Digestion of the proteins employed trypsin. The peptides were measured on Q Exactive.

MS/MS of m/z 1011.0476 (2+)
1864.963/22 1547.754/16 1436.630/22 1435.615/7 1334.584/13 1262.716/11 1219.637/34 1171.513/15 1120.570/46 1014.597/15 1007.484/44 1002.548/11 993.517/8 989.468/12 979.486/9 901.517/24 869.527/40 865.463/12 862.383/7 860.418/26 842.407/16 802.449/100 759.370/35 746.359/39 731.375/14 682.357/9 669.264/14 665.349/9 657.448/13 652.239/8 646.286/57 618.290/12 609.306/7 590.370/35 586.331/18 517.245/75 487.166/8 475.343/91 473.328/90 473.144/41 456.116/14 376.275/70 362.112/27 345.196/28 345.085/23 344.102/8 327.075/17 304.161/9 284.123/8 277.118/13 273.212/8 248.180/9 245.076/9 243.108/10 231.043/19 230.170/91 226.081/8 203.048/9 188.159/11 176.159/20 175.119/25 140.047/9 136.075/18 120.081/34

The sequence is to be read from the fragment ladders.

Given a precursor m/z of 1011.0476 and a charge of 2+, the neutral mass equals 2020.081 Da.

y ions, from the C-terminus, starting at water plus a proton (19.018):
y1 376.275: +357.257 = K(+229.16)
y2 475.343: +99.068 = V
y3 590.370: +115.027 = D
y5 802.449: +212.079 = a gap that may be D + P (this step gives no order)
y6 901.517: +99.068 = V
y7 1014.597: +113.080 = L/I
y9 1262.716: +248.119 = a gap that may be F + T (this step gives no order)
Final y -> MH+: 758.37 = a stretch that the mass alone does not identify

Starting from a proton (1.007), the b series reads from the N-terminus:
b1 345.196: +344.189 = D with the terminal +229.16
b3 517.245: +172.049 = a gap that may be D + G (this step gives no order)
b4 646.286: +129.041 = E
b5 759.370: +113.084 = L/I
b6 860.418: +101.048 = T
b7 1007.484: +147.066 = F
b8 1120.570: +113.086 = L/I
b9 1219.637: +99.067 = V

From these steps alone: (tmt)-D[172.049]ELTFLV[212.079]DVK(tmt). I and L are not distinguished.

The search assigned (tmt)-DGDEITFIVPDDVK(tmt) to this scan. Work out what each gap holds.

GD weighs 172.048, for the gap of 172.049.
PD weighs 212.080, for the gap of 212.079.
The peptide's calculated mass is 2020.077 Da.

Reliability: 99%
Fragment ions: 120.081 is imm F | 230.170 is cleaved tag | 245.076 is internal DE | 345.196 is b1 | 376.275 is y1 | 475.343 is y2 | 517.245 is b3 | 590.370 is y3 | 618.290 is a4 | 646.286 is b4 | 731.375 is a5 | 759.370 is b5 | 802.449 is y5 | 842.407 is b6-H2O | 860.418 is b6 | 901.517 is y6 | 979.486 is a7 | 989.468 is b7-H2O | 1007.484 is b7 | 1014.597 is y7 | 1120.570 is b8 | 1219.637 is b9 | 1262.716 is y9